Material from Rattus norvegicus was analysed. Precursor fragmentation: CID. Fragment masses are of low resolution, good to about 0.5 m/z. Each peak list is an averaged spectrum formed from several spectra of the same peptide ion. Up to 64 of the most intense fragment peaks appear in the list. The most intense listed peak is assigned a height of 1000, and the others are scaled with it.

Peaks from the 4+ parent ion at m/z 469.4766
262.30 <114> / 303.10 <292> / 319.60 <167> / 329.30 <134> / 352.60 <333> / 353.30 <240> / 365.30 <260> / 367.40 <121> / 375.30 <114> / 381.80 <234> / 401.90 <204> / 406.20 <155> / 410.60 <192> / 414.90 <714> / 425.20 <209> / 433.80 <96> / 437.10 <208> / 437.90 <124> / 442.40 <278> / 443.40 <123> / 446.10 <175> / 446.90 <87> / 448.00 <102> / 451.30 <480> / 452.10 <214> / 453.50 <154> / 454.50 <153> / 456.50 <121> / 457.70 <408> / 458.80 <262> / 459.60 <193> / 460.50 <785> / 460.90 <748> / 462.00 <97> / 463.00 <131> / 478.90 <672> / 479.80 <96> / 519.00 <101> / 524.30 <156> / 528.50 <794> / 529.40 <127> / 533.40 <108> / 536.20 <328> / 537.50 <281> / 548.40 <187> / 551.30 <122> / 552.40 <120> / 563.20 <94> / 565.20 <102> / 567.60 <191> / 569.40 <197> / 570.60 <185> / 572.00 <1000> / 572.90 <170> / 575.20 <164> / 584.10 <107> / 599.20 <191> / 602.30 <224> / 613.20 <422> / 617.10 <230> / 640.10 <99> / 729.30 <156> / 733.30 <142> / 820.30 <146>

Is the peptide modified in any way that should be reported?
Yes. Modification list: carbamidomethylation on C12.

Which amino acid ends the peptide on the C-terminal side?
The residue is arginine (R).

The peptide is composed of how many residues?
It contains 17 residues.

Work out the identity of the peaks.
mz,ion
262.30,y2
303.10,b3
352.60,y9(3+)
367.40,b7(2+)
375.30,y3
410.60,b8(2+)
414.90,y7(2+)
451.30,b9-H2O(2+)
460.50,b9(2+)
478.90,y8(2+)
524.30,b10(2+)
528.50,y9(2+)
569.40,y5
572.00,y10(2+)
602.30,b6
729.30,y6
733.30,b7
820.30,b8

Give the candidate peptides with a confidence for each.
1. SSKPSDMSVQVC(+57.02)GHISR (confidence 99%)

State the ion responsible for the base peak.
At m/z 572.00 the ion is y10(2+), which denotes the last 10 residues (SVQVCGHISR), charge 2+.

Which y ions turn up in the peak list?
y2, y3, y5, y6, y7, y8, y9 and y10.